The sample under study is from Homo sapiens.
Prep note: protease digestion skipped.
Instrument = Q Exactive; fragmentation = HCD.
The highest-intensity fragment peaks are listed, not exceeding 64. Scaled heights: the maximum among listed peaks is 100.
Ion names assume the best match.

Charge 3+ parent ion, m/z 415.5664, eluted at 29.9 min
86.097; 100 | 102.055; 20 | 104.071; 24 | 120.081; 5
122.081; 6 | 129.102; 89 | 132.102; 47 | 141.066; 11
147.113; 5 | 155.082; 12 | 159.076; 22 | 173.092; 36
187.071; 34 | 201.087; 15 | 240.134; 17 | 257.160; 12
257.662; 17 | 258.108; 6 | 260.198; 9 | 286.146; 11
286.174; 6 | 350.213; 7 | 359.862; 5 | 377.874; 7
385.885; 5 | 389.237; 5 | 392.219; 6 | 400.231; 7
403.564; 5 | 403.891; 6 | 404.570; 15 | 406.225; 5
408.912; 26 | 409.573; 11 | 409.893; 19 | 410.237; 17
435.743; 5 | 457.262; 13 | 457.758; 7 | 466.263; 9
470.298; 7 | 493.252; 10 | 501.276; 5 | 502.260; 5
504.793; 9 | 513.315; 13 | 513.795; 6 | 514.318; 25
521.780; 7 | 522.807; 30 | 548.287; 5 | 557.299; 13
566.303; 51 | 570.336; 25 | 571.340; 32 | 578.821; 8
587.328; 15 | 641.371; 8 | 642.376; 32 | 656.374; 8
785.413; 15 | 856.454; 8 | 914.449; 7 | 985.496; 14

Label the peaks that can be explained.
m/z 86.097: imm L/I
m/z 102.055: imm E
m/z 132.102: y1
m/z 173.092: a2
m/z 201.087: b2
m/z 260.198: y2
m/z 286.174: a3
m/z 389.237: y3
m/z 409.893: precursor-NH3^3+
m/z 457.262: y7-H2O^2+
m/z 466.263: y7^2+
m/z 493.252: b8^2+
m/z 522.807: y8^2+
m/z 557.299: b9^2+
m/z 587.328: y9^2+
m/z 856.454: b7
m/z 985.496: b8

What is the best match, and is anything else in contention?
AELEREKEKL, probability 85%

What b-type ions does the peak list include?
b2, b7, b8 and b9.

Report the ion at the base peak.
The signal at m/z 86.097 is annotated imm L/I: the immonium ion of leucine or isoleucine.